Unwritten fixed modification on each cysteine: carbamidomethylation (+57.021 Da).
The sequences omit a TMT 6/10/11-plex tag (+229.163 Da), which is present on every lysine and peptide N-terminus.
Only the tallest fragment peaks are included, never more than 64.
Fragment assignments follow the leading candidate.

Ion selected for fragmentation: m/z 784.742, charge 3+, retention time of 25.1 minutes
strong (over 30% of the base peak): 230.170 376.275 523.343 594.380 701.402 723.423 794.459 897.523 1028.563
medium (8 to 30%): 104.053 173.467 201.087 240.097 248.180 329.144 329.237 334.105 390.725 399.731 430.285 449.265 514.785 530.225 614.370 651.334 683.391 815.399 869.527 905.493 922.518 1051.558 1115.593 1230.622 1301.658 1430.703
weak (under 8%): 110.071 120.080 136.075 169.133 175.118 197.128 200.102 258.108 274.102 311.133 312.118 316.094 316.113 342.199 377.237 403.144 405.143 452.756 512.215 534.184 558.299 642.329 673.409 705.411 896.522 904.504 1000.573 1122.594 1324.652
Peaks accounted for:
m/z 104.053: immonium M
m/z 120.080: immonium F
m/z 169.133: internal-PV-CO
m/z 197.128: internal-PV
m/z 200.102: internal-QA
m/z 201.087: internal-AE
m/z 230.170: cleaved tag
m/z 240.097: internal-EQ-H2O
m/z 258.108: internal-EQ
m/z 274.102: internal-SDA
m/z 311.133: internal-AEQ-H2O
m/z 316.094: internal-MSD-H2O
m/z 316.113: internal-DAE
m/z 329.144: internal-AEQ
m/z 329.237: b1
m/z 334.105: internal-MSD
m/z 376.275: y1
m/z 403.144: internal-SDAE
m/z 405.143: internal-MSDA
m/z 430.285: b2
m/z 452.756: y6-H2O²⁺
m/z 523.343: y2
m/z 530.225: internal-PVMSD
m/z 594.380: y3
m/z 614.370: b4
m/z 673.409: a5
m/z 683.391: b5-H2O
m/z 701.402: b5
m/z 705.411: y4-H2O
m/z 723.423: y4
m/z 794.459: y5
m/z 869.527: a7
m/z 897.523: b7
m/z 904.504: y6-H2O
m/z 905.493: y6-NH3
m/z 922.518: y6
m/z 1000.573: a8
m/z 1028.563: b8
m/z 1051.558: y7
m/z 1115.593: b9
m/z 1122.594: y8
m/z 1230.622: b10
m/z 1301.658: b11
m/z 1324.652: y10
m/z 1430.703: b12
Interpretation: VTPSSPVMSDAEQAEAFK (99%)
Mods: only the fixed ones
Monoisotopic mass: 2351.2085 Da
Matched intensity: 85%
Protein's organism: Chaetomium thermophilum
Neutral mass: 2351.204 Da
Residues the ladder does not order: P3-S4, P6-V7

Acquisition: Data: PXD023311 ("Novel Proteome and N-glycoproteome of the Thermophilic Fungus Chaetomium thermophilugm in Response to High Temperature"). In terms of species, the sample is from Thermochaetoides thermophila. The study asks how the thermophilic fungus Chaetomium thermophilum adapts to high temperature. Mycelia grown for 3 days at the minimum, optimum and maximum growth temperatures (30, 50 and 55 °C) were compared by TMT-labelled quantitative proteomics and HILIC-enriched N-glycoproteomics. Experimental condition: strain: CGMCC 3.17990; material: mycelium; medium: CCM medium; time: 3 days growth; temperature: 30, 50 and 55 °C mixed in one TMT set; fraction: 11. Cleavage enzyme: trypsin. The measurements used Q Exactive Plus as the mass spectrometer and HCD for fragmentation.